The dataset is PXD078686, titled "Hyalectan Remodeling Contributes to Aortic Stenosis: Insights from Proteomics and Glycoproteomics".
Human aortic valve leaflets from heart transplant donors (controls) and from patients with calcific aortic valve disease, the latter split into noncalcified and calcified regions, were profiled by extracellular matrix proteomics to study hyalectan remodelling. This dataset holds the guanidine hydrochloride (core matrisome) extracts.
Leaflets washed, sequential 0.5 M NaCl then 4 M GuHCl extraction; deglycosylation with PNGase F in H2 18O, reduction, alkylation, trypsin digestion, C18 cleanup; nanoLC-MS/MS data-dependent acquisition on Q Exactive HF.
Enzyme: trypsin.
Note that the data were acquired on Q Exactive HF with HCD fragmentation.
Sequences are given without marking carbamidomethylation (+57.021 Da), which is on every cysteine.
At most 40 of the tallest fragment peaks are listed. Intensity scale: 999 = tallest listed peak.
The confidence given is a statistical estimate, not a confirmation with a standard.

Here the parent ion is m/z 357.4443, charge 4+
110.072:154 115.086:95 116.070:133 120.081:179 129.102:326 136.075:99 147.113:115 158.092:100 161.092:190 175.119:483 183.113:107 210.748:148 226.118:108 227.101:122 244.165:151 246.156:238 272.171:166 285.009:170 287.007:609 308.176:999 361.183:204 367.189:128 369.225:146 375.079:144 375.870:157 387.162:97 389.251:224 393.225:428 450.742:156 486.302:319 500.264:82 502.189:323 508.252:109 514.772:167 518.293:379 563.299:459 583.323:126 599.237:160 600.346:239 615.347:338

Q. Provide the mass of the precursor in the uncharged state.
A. Evaluating 4 × (m/z − 1.00728) gives 1425.748 Da.

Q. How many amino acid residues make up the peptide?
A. 12 amino acid residues.

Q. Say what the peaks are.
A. 175.12 -> y1 | 393.23 -> y3 | 508.25 -> y4 | 450.74 -> y7++ | 514.77 -> y8++ | 563.30 -> y9++ | 375.87 -> y9+++ | 158.09 -> y1-NH3 | 110.07 -> immonium H | 120.08 -> immonium F

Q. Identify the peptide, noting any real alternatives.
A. ITSPQVHRDAFR, 0.99

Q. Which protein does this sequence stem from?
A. Podocan (PODN, Q7Z5L7), residues 416 to 427.

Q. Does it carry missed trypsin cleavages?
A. Number missed: 1, directly after R8.

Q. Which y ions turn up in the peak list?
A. y1, y3, y4, y7, y8 and y9.

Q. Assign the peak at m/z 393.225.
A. m/z 393.225 is assigned as y3, that is, the last 3 residues (AFR), charge 1+.